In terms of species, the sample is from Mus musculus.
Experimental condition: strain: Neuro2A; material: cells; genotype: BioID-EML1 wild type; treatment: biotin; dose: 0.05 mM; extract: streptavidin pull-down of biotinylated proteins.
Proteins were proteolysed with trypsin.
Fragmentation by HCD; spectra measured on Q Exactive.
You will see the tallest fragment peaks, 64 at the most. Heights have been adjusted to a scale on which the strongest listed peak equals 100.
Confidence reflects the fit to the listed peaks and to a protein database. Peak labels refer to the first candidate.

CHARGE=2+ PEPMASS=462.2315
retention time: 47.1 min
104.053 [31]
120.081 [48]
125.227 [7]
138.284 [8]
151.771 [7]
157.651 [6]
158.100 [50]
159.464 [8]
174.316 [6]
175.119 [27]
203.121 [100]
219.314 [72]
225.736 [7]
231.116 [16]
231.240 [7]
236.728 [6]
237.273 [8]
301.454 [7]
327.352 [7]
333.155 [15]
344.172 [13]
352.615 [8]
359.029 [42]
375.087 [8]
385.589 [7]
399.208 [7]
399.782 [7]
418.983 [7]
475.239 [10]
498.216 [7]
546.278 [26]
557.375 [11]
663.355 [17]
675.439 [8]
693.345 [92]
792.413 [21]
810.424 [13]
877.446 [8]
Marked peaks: y1+ (175.119), y3+ (475.239), y4+ (546.278), y5+ (693.345), y6+ (792.413), b2+ (231.116), y2-NH3+ (344.172), a2+ (203.121), FAN internal (333.155), imm M (104.053), imm F (120.081)
Best hit: MVFANWR
Certainty: 99%
Modifications: none; Molecular formula: C43H62N12O9S; Calculated mass: 922.4483 Da; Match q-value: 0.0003; Source protein: Acetyl-CoA carboxylase 1 (Acaca, Q5SWU9); Position in protein: 2040-2046; Protein's organism: Mus musculus; Neutral mass: 922.448 Da